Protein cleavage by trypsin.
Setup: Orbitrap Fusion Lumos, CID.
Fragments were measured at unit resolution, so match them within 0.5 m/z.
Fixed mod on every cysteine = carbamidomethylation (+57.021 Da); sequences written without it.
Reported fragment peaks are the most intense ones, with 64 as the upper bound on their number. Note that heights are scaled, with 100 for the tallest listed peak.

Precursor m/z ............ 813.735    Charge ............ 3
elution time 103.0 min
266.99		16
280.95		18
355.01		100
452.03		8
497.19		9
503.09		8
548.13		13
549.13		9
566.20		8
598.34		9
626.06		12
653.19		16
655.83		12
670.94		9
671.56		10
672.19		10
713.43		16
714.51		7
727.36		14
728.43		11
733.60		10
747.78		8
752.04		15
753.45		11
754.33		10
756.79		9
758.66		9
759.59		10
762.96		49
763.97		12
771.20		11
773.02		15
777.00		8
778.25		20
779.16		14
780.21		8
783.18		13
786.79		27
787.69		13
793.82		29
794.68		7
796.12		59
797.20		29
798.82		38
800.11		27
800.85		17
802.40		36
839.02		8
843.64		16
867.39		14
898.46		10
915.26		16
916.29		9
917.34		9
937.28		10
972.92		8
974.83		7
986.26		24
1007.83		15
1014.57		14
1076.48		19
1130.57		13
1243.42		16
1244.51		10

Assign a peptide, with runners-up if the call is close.
LLQAAEQLFDNPLADFSNYNR (99%)

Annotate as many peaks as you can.
b3+ at 355.01; b14++ at 762.96; y13++ at 786.79; y6+ at 800.11; y8+ at 986.26; y5+ at 653.19; y14++ at 843.64; b11+ at 1243.42; y12++ at 713.43; y7+ at 915.26; y17++ at 1007.83; b8+ at 867.39; b13++ at 727.36; b9+ at 1014.57; y6-NH3+ at 783.18; y4-H2O+ at 548.13; y11++ at 655.83; b6+ at 626.06; b11+ isotope at 1244.51; b17++ at 937.28; b5+ at 497.19; b12++ at 670.94; y7+ isotope at 916.29; y4+ at 566.20; y3+ at 452.03

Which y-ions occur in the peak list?
y3, y4, y5, y6, y7, y8, y11, y12, y13, y14 and y17.

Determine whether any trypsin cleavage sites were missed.
Zero.